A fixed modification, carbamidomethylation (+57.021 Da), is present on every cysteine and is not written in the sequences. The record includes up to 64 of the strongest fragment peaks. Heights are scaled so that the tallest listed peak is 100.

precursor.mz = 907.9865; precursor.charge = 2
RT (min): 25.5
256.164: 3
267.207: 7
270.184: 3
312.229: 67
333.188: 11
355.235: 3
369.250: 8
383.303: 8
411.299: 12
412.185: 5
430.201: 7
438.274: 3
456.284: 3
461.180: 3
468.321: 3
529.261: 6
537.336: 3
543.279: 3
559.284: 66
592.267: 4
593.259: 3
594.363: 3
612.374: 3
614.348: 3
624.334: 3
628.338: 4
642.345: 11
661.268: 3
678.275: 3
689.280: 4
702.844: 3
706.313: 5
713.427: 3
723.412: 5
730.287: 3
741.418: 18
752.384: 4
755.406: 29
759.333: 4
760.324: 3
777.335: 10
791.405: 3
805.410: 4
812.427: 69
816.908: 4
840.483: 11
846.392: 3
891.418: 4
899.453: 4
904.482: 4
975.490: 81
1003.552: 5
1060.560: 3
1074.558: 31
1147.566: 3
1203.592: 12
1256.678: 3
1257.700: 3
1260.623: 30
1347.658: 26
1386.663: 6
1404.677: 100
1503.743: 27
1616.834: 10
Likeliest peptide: VVLVGSGEVYGPVPEGTR
Certainty: almost certain, 99%
PTMs: none | Precursor mass error: +0.6 ppm | Intensity explained: 83% | Bonds covered: 12 of 17 | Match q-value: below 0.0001 | Source protein: GDP-4-dehydro-6-deoxy-D-mannose reductase (rmd, Q1D1J5) | Location: 108-125 | Order not fixed by the main ion series: P12-V13, P14-E15, G16-R18
Labelled peaks:
256.164: 3 <unassigned>
267.207: 7 <unassigned>
270.184: 3 <int. LVG>
312.229: 67 <b(3)>
333.188: 11 <y(3)>
355.235: 3 <unassigned>
369.250: 8 <int. VLVG>
383.303: 8 <a(4)>
411.299: 12 <b(4)>
412.185: 5 <unassigned>
430.201: 7 <unassigned>
438.274: 3 <unassigned>
456.284: 3 <unassigned>
461.180: 3 <unassigned>
468.321: 3 <b(5)>
529.261: 6 <unassigned>
537.336: 3 <b(6)-H2O>
543.279: 3 <unassigned>
559.284: 66 <y(5)>
592.267: 4 <unassigned>
593.259: 3 <unassigned>
594.363: 3 <b(7)-H2O>
612.374: 3 <b(7)>
614.348: 3 <unassigned>
624.334: 3 <unassigned>
628.338: 4 <unassigned>
642.345: 11 <unassigned>
661.268: 3 <unassigned>
678.275: 3 <unassigned>
689.280: 4 <unassigned>
702.844: 3 <y(14)^2>
706.313: 5 <unassigned>
713.427: 3 <unassigned>
723.412: 5 <b(8)-H2O>
730.287: 3 <unassigned>
741.418: 18 <b(8)>
752.384: 4 <y(15)^2>
755.406: 29 <y(7)>
759.333: 4 <unassigned>
760.324: 3 <unassigned>
777.335: 10 <unassigned>
791.405: 3 <unassigned>
805.410: 4 <unassigned>
812.427: 69 <y(8)>
816.908: 4 <unassigned>
840.483: 11 <b(9)>
846.392: 3 <unassigned>
891.418: 4 <unassigned>
899.453: 4 <unassigned>
904.482: 4 <unassigned>
975.490: 81 <y(9)>
1003.552: 5 <b(10)>
1060.560: 3 <b(11)>
1074.558: 31 <y(10)>
1147.566: 3 <unassigned>
1203.592: 12 <y(11)>
1256.678: 3 <b(13)>
1257.700: 3 <unassigned>
1260.623: 30 <y(12)>
1347.658: 26 <y(13)>
1386.663: 6 <y(14)-H2O>
1404.677: 100 <y(14)>
1503.743: 27 <y(15)>
1616.834: 10 <y(16)>

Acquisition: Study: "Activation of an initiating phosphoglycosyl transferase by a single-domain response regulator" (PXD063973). Origin (species): Myxococcus xanthus DK 1622. Sample details: strain: DK1622 background; material: cells. Proteins were proteolysed with trypsin. Recorded with HCD fragmentation (instrument: Orbitrap Exploris 480).